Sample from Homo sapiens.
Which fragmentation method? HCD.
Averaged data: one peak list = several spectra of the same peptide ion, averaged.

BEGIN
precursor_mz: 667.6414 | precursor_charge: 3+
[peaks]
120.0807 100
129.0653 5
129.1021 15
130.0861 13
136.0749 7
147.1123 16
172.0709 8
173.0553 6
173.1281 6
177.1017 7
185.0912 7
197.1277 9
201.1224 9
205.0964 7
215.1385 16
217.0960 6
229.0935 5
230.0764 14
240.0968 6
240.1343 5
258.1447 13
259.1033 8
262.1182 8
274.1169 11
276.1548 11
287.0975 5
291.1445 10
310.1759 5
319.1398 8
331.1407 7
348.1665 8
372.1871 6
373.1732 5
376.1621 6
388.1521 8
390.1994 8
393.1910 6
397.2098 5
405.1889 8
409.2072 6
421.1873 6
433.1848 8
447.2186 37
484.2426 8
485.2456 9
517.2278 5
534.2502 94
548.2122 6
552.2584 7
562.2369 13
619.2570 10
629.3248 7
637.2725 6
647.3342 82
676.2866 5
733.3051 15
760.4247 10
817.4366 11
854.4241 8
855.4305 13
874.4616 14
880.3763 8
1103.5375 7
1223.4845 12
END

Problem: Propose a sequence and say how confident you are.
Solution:
1. GGFGGGFGGGFGGDGGLLSGNEK (99%)

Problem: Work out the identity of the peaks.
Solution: 120.0807 imm(F); 129.1021 y1-H2O; 130.0861 y1-NH3; 147.1123 y1; 172.0709 GN internal; 173.0553 GD internal; 173.1281 LS-CO internal; 177.1017 GF-CO internal; 201.1224 LS internal; 205.0964 GF internal; 230.0764 GGD internal; 258.1447 y2-H2O; 259.1033 SGN internal; 262.1182 b3; 276.1548 y2; 287.0975 GGDG internal; 291.1445 a4; 319.1398 b4; 348.1665 a5; 372.1871 y3-H2O; 373.1732 y3-NH3; 376.1621 b5; 388.1521 SGNE internal; 390.1994 y3; 405.1889 a6; 433.1848 b6; 447.2186 y4; 517.2278 y5-NH3; 534.2502 y5; 562.2369 b7-H2O; 619.2570 b8-H2O; 629.3248 y6-H2O; 637.2725 b8; 647.3342 y6; 676.2866 b9-H2O; 733.3051 b10-H2O; 760.4247 y7; 817.4366 y8; 874.4616 y9; 880.3763 b11-H2O; 1103.5375 y12; 1223.4845 b16-H2O

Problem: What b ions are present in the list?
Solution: b3, b4, b5, b6 and b8.

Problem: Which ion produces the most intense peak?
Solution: Ion: imm(F). m/z: 120.0807. Corresponds to the immonium ion of phenylalanine.

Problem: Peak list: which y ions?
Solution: y1, y2, y3, y4, y5, y6, y7, y8, y9 and y12.